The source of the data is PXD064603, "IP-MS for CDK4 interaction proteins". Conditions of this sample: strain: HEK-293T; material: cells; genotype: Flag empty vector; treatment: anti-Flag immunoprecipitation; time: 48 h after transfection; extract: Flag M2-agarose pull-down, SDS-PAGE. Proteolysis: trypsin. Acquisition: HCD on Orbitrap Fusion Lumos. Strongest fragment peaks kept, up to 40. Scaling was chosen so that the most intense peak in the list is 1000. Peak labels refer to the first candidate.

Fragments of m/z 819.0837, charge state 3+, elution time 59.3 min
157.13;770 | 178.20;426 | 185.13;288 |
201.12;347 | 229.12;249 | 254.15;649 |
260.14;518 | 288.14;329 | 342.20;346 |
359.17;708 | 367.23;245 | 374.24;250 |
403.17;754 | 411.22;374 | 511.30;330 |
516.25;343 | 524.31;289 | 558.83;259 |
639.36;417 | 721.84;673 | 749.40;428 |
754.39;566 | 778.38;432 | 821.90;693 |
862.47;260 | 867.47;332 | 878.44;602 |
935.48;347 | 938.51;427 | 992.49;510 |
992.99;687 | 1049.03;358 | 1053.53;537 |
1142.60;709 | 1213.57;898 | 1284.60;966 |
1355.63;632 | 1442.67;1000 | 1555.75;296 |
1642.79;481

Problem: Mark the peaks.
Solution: y3 = 374.24; y4 = 511.30; y5 = 639.36; y6 = 754.39; y7 = 867.47; y8 = 938.51; y9 = 1053.53; y10 = 1213.57; y11 = 1284.60; y12 = 1355.63; y13 = 1442.67; y13 2+ = 721.84; y14 = 1555.75; y14 2+ = 778.38; y15 = 1642.79; y15 2+ = 821.90; y16 2+ = 878.44; y18 2+ = 992.49; y19 2+ = 1049.03; b2 = 185.13; b3 = 359.17; a2 = 157.13; internal LS = 201.12; internal LD = 229.12; internal LC(+71.04)-CO = 260.14; internal LC(+71.04) = 288.14; internal LDL = 342.20; internal C(+71.04)LD = 403.17; internal LC(+71.04)LD = 516.25; y18 2+ 13C = 992.99

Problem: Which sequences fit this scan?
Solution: ALC(+71.04)LDLLSLSAAC(+57.02)DALDQHNLK (prob. 90%)

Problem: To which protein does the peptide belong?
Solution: Dystrophin (DMD, P11532), residues 3118 to 3139.

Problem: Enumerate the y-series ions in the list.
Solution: y3, y4, y5, y6, y7, y8, y9, y10, y11, y12, y13, y14, y15, y16, y18 and y19.

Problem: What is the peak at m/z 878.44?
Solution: It is y16 2+ at m/z 878.44: the last 16 residues (LSLSAACDALDQHNLK), charge 2+.

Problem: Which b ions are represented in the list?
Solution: b2 and b3.